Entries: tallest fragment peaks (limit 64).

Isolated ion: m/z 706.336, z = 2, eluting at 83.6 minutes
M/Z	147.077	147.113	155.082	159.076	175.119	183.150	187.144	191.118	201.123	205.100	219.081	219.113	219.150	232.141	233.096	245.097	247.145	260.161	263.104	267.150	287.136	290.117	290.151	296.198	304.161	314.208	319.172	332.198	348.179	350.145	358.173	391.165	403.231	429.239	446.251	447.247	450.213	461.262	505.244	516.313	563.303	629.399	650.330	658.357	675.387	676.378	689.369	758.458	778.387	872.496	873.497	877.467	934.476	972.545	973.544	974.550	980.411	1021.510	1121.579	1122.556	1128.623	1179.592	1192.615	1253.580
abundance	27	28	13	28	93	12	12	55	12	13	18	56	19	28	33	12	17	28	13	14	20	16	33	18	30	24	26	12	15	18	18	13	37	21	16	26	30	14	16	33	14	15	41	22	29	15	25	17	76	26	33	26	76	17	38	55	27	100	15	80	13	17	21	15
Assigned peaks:
- 175.119: y1 +R
- 319.172: y3 +GS
- 450.213: y4 +M
- 563.303: y5 +I
- 650.330: y6 +S
- 778.387: y7 +Q
- 934.476: y9 +GV
- 1021.510: y10 +S
- 1122.556: y11 +T
- 159.076: b2 +SA
- 290.117: b3 +M
- 391.165: b4 +T
Best hit: SAMTSGVQSIMGSR (high)
Theoretical neutral mass: 1410.6595 Da
Explained intensity: 33%
Observed mass: 1410.657 Da
Residues the ladder does not order: S1-A2, G6-V7, G12-S13
Probably co-isolated: AFAM(+15.99)TNQILVER (2+), giving b2 219.113, b3 290.151, y2 304.161, y3 403.231, y4 516.313, y5 629.399, y8 972.545

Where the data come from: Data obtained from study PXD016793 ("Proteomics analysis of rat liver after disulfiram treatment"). Organism(s): Rattus norvegicus. Conditions of this sample: strain: Sprague-Dawley; material: liver; treatment: disulfiram; dose: 100 mg/kg body weight; medium: standard diet; time: 12 weeks. Peptides were produced with trypsin as the protease. Peptides were fragmented with HCD and the spectra were recorded on Q Exactive.